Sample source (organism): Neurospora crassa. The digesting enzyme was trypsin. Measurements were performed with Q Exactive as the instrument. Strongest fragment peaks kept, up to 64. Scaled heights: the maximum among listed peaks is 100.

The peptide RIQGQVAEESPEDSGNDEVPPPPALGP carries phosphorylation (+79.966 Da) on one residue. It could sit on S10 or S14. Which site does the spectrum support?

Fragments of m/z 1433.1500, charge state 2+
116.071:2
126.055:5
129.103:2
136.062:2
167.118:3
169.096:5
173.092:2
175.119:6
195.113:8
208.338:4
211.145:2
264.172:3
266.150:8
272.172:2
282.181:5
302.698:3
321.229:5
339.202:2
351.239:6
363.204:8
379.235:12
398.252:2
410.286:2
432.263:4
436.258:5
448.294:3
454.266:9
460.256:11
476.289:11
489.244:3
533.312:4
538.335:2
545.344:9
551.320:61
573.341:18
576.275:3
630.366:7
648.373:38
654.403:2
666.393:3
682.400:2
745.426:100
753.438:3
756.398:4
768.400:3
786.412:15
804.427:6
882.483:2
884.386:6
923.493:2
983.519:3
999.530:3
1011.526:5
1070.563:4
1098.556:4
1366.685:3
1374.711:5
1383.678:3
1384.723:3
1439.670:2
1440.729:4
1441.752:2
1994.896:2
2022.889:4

Agreement with b10 at 1098.556 and b13 at 1439.670 is found for S14 but not for S10. The modification lies on S14, hence RIQGQVAEESPEDS[Phospho]GNDEVPPPPALGP.

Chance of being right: 99%
Ion assignments:
| m/z | ion |
|---|---|
| 116.071 | y1 |
| 167.118 | internal PP-CO |
| 169.096 | internal PA |
| 173.092 | y2 |
| 195.113 | internal PP |
| 266.150 | internal PPA |
| 282.181 | internal PAL |
| 339.202 | y4-H2O |
| 363.204 | internal PPPA |
| 379.235 | internal PPAL |
| 398.252 | b3 |
| 436.258 | internal PPALG |
| 454.266 | y5 |
| 460.256 | internal PPPPA |
| 476.289 | internal PPPAL |
| 533.312 | internal PPPALG |
| 551.320 | y6 |
| 573.341 | internal PPPPAL |
| 648.373 | y7 |
| 654.403 | a6 |
| 682.400 | b6 |
| 745.426 | y8 |
| 753.438 | b7 |
| 882.483 | b8 |
| 1011.526 | b9 |
| 1070.563 | y11-H2O |
| 1098.556 | b10 |
| 1439.670 | b13 |
| 2022.889 | b19-H3PO4 |